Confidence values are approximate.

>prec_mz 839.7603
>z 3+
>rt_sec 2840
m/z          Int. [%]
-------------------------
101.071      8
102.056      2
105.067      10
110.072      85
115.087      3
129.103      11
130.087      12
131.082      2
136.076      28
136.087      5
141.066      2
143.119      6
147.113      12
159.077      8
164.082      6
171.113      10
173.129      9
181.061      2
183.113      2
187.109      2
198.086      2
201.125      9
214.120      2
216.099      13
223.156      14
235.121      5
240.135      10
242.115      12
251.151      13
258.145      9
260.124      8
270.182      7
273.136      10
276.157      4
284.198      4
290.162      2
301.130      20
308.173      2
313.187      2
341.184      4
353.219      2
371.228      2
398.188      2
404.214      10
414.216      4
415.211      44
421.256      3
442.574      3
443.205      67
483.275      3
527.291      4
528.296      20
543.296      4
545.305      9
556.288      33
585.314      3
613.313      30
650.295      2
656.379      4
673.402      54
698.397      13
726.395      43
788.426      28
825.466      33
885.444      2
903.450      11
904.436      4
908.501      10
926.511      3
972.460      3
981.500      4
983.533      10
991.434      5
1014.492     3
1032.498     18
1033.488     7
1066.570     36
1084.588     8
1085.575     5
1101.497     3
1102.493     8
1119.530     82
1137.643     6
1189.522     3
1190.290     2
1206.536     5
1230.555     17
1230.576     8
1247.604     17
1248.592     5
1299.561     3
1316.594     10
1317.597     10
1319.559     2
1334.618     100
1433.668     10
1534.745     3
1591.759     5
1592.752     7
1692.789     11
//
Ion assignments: 101.071 -> Imm-Q, 102.056 -> Imm-E, 110.072 -> Imm-H, 115.087 -> a2, 129.103 -> y1-H2O, 130.087 -> y1-NH3, 131.082 -> TG-CO internal, 136.076 -> Imm-Y, 141.066 -> TG-H2O internal, 143.119 -> IG-CO internal, 147.113 -> y1, 159.077 -> TG internal, 171.113 -> IG internal, 173.129 -> VT-CO internal, 183.113 -> VT-H2O internal, 187.109 -> VS internal, 198.086 -> SQ-H2O internal, 201.125 -> VT internal, 216.099 -> SQ internal, 223.156 -> HI-CO internal, 242.115 -> TGT-H2O internal, 251.151 -> HI internal, 258.145 -> y2-H2O, 260.124 -> TGT internal, 270.182 -> GIV internal, 273.136 -> YH-CO internal, 276.157 -> y2, 284.198 -> IGI internal, 301.130 -> YH internal, 308.173 -> HIG internal, 371.228 -> GIVT internal, 404.214 -> y4, 414.216 -> YHI internal, 415.211 -> a4, 421.256 -> HIGI internal, 443.205 -> b4, 528.296 -> a5, 543.296 -> y5-NH3, 556.288 -> b5, 585.314 -> a6, 613.313 -> b6, 656.379 -> y6-NH3, 673.402 -> y6, 698.397 -> a7, 726.395 -> b7, 788.426 -> y7, 825.466 -> b8, 885.444 -> y8-H2O, 903.450 -> y8, 908.501 -> b9-H2O, 926.511 -> b9, 981.500 -> y19++, 983.533 -> b10, 1014.492 -> y9-H2O, 1032.498 -> y9, 1066.570 -> b11-H2O, 1084.588 -> b11, 1102.493 -> y10-NH3, 1119.530 -> y10, 1230.555 -> y11-NH3, 1247.604 -> y11, 1316.594 -> y12-H2O, 1317.597 -> y12-NH3, 1334.618 -> y12, 1534.745 -> y14, 1591.759 -> y15, 1592.752 -> y15 iso1, 1692.789 -> y16
Rank 1: AAYHIGIVTGTVSQSEDDLRGAEK [confident, 99%]
Chemical formula: C107H173N31O39
Theoretical neutral mass: 2516.2507 Da
Precursor error: +3.3 ppm
Intensity explained: 88%
Observed mass: 2516.259 Da
Order taken from the database: A1-H4, L19-R20, G21-A22

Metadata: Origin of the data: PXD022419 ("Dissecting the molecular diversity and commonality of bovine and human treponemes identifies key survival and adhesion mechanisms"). Protease used: trypsin. Measured on Q Exactive.